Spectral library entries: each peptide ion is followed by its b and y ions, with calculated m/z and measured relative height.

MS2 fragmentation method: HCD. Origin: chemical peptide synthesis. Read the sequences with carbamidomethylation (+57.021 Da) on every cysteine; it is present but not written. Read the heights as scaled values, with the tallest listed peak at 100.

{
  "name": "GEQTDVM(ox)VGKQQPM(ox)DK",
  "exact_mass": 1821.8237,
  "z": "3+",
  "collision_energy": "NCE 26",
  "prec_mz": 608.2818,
  "mz": [147.113,187.071,262.140,315.130,381.676,409.175,416.178,445.724,474.234,506.228,523.769,531.205,597.286,634.286,646.820,704.334,754.858,762.345,818.887,947.461,1046.530],
  "rel_int": [1,42,2,13,1,1,5,1,9,14,7,1,20,3,21,32,100,4,73,4,2],
  "label": ["y1","b2","y2","b3","y6(2+)","y3","b4","y7(2+)","y8(2+)","y4","y9(2+)","b5","y10(2+)","y5","y11(2+)","y12(2+)","y13(2+)","y6","y14(2+)","y8","y9"]
}

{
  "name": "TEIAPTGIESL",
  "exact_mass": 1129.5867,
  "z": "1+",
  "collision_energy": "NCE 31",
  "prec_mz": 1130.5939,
  "mz": [231.098,344.182,348.177,415.219,619.330,670.341,716.383,783.425,787.420,912.467],
  "rel_int": [24,24,3,11,3,11,100,9,22,4],
  "label": ["b2","b3","y3","b4","y6","b7","y7","b8","y8","b9"]
}

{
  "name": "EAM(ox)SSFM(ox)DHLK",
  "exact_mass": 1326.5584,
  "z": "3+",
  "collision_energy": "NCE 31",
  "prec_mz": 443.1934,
  "mz": [147.113,199.132,201.087,256.645,260.197,330.163,348.122,397.256,403.697,447.213,490.729,512.283,564.247,659.318,806.387,893.419,980.451],
  "rel_int": [85,15,14,5,54,28,9,55,78,63,73,75,9,100,61,27,12],
  "label": ["y1","y3(2+)","b2","y4(2+)","y2","y5(2+)","b3","y3","y6(2+)","y7(2+)","y8(2+)","y4","y9(2+)","y5","y6","y7","y8"]
}

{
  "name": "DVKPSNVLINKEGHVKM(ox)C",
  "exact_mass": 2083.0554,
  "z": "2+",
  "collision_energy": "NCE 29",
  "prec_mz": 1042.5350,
  "mz": [215.103,326.084,343.198,440.250,454.179,527.282,553.247,641.325,690.306,722.376,740.394,747.328,766.415,779.397,815.949,822.913,853.478,871.440,876.370,879.997,935.487,953.514,966.562,985.022,1004.465,1080.605,1118.508,1208.700,1231.592,1337.742,1344.676,1394.764,1443.745,1531.823,1557.788,1630.891,1644.820,1741.872,1758.986],
  "rel_int": [2,16,3,3,30,4,10,3,4,1,9,15,3,1,8,2,6,100,6,19,32,17,10,33,7,4,20,3,13,4,16,2,4,6,2,10,3,22,2],
  "label": ["b2","y2","b3","b4","y3","b5","y4","b6","y5","y12(2+)","b7","y6","b14(2+)","y13(2+)","b15(2+)","y14(2+)","b8","y15(2+)","y7","b16(2+)","y16(2+)","b17(2+)","b9","y17(2+)","y8","b10","y9","b11","y10","b12","y11","b13","y12","b14","y13","b15","y14","y15","b16"]
}

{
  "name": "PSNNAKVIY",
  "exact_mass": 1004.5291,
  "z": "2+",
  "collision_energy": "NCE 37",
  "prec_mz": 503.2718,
  "mz": [182.081,185.092,295.165,299.135,306.659,356.193,412.735,413.178,484.215,522.329,593.366,612.310,707.409,711.378,821.452,824.462,908.484],
  "rel_int": [70,44,41,22,7,42,4,44,100,13,5,70,3,41,2,6,7],
  "label": ["y1","b2","y2","b3","b6(2+)","b7(2+)","b8(2+)","b4","b5","y4","y5","b6","y6","b7","y7","b8","y8"]
}

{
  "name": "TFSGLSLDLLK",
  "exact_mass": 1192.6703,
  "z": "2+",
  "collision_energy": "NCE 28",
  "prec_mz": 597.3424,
  "mz": [147.113,249.123,260.197,336.155,373.281,393.177,401.258,429.768,473.284,488.308,506.261,546.819,593.293,601.392,688.424,706.377,801.508,821.404,858.529,934.488,945.562,1047.572,1092.630],
  "rel_int": [7,90,6,12,7,3,2,1,2,5,3,4,1,6,26,1,6,1,20,1,100,1,2],
  "label": ["y1","b2","y2","b3","y3","b4","y7(2+)","y8(2+)","y9(2+)","y4","b5","y10(2+)","b6","y5","y6","b7","y7","b8","y8","b9","y9","b10","y10"]
}

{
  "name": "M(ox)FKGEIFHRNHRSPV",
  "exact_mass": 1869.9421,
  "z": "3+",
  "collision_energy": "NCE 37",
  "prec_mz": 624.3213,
  "mz": [215.139,575.305,631.847,696.368,724.879,788.926,862.461],
  "rel_int": [9,7,14,12,100,56,13],
  "label": ["y2","y9(2+)","y10(2+)","y11(2+)","y12(2+)","y13(2+)","y14(2+)"]
}

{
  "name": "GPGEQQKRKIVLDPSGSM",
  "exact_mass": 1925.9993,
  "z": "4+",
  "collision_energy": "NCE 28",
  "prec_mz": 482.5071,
  "mz": [150.058,155.081,237.090,341.146,407.907,445.602,483.944,516.295,545.306,564.313,572.642,593.323,667.899,725.412,773.939,817.455,845.965],
  "rel_int": [100,9,18,5,2,3,20,6,20,37,5,47,15,68,4,9,51],
  "label": ["y1","b2","y2","b4","b11(3+)","b12(3+)","b13(3+)","b14(3+)","b15(3+)","b16(3+)","y15(3+)","b17(3+)","b12(2+)","b13(2+)","b14(2+)","b15(2+)","b16(2+)"]
}

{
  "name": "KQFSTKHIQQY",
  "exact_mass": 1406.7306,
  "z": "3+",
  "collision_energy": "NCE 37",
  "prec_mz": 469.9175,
  "mz": [182.081,257.161,310.140,404.229,429.235,459.246,485.777,491.261,549.806,592.309,720.404,857.463,1098.605],
  "rel_int": [100,15,6,13,16,1,14,5,9,13,12,4,1],
  "label": ["y1","b2","y2","b3","b7(2+)","y7(2+)","b8(2+)","b4","b9(2+)","b5","b6","b7","b9"]
}

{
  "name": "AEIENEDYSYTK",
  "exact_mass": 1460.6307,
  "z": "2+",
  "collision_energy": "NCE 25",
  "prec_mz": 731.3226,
  "mz": [147.113,201.087,248.160,314.171,411.224,443.214,498.256,510.219,557.257,574.741,631.283,661.319,686.299,695.804,776.346,801.326,905.389,964.389,1019.432,1051.422,1148.474,1214.485,1261.558,1315.532],
  "rel_int": [10,92,32,38,20,17,34,4,6,5,53,19,7,3,43,3,28,4,96,3,100,2,49,1],
  "label": ["y1","b2","y2","b3","y3","b4","y4","y8(2+)","b5","y9(2+)","y10(2+)","y5","b6","y11(2+)","y6","b7","y7","b8","y8","b9","y9","b10","y10","b11"]
}

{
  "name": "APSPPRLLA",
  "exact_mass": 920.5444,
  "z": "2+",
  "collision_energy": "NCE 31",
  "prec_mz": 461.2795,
  "mz": [169.097,203.139,256.129,285.192,333.719,360.214,377.235,416.756,425.761,472.324,569.377,666.430,719.420,753.462,832.504,850.515],
  "rel_int": [26,1,9,1,69,1,2,2,22,3,49,93,1,100,1,11],
  "label": ["b2","y2","b3","y5(2+)","y6(2+)","b7(2+)","y7(2+)","b8(2+)","y8(2+)","y4","y5","y6","b7","y7","b8","y8"]
}

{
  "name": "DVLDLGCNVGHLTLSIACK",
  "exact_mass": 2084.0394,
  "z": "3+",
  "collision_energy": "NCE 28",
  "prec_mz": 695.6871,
  "mz": [147.113,215.103,307.143,328.187,378.181,443.214,491.265,550.300,578.297,656.856,736.871,765.382,773.350,792.428,821.924,879.437,905.512,935.979,1042.571,1099.593],
  "rel_int": [11,65,8,11,11,24,3,3,14,7,14,100,13,11,57,92,4,90,4,12],
  "label": ["y1","b2","y2","b3","y3","b4","y4","y10(2+)","y5","y12(2+)","y13(2+)","y14(2+)","b7","y7","y15(2+)","y16(2+)","y8","y17(2+)","y9","y10"]
}